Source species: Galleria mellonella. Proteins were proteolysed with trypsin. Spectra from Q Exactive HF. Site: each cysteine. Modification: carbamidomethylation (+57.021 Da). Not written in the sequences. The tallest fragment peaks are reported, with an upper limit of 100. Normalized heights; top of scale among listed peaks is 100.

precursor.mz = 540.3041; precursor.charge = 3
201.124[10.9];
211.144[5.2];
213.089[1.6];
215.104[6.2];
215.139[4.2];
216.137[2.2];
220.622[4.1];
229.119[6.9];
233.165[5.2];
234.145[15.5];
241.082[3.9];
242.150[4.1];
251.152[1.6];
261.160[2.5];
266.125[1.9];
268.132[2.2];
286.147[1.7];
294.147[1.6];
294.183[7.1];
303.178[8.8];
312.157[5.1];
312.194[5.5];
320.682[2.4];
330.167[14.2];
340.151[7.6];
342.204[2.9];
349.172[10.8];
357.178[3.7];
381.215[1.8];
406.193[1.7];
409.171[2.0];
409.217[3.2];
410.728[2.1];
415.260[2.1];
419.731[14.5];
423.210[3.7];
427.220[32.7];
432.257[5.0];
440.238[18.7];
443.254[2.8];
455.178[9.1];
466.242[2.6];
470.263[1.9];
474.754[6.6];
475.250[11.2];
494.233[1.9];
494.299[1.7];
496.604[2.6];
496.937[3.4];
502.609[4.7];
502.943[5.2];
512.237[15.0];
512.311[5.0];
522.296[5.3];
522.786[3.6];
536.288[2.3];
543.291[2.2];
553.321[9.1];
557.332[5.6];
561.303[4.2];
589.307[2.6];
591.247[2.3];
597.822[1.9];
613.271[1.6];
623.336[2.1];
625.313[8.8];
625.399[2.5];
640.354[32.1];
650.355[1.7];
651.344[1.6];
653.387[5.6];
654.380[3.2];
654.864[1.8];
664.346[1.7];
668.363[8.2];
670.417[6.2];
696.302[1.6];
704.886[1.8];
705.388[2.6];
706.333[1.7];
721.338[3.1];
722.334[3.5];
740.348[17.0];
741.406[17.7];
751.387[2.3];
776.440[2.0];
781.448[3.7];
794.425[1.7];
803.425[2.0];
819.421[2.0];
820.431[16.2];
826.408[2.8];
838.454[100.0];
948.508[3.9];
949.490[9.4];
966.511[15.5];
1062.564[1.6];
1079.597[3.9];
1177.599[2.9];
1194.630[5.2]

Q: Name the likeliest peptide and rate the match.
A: IPTLDIQPTSIHQR (very high, 99%)

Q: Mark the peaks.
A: 201.12 is int. SI, 211.14 is b2+, 215.14 is int. TL, 220.62 is y3++, 229.12 is int. LD, 242.15 is int. IQ, 251.15 is int. IH, 266.13 is int. HQ, 294.18 is b3-H2O+, 303.18 is y2+, 312.16 is int. TLD-H2O, 312.19 is b3+, 320.68 is y5++, 330.17 is int. TLD, 342.20 is int. LDI, 357.18 is int. DIQ, 410.73 is y7-H2O++, 419.73 is y7++, 423.21 is y3-NH3+, 427.22 is int. PTLD, 440.24 is y3+, 443.25 is int. TLDI, 466.24 is int. SIHQ, 470.26 is int. LDIQ, 474.75 is y8-H2O++, 475.25 is y8-NH3++, 502.61 is y13+++, 502.94 is y13+++ M+1, 522.30 is b5-H2O+, 536.29 is int. PTSIH, 553.32 is y4+, 589.31 is y10-NH3++, 597.82 is y10++, 640.35 is y5+, 650.36 is b12-NH3++, 653.39 is b6+, 664.35 is int. PTSIHQ, 668.36 is int. PTLDIQ, 704.89 is y12++, 705.39 is y12++ M+1, 741.41 is y6+, 781.45 is b7+, 838.45 is y7+, 948.51 is y8-H2O+, 949.49 is y8-NH3+, 966.51 is y8+, 1062.56 is y9-NH3+, 1079.60 is y9+, 1177.60 is y10-NH3+, 1194.63 is y10+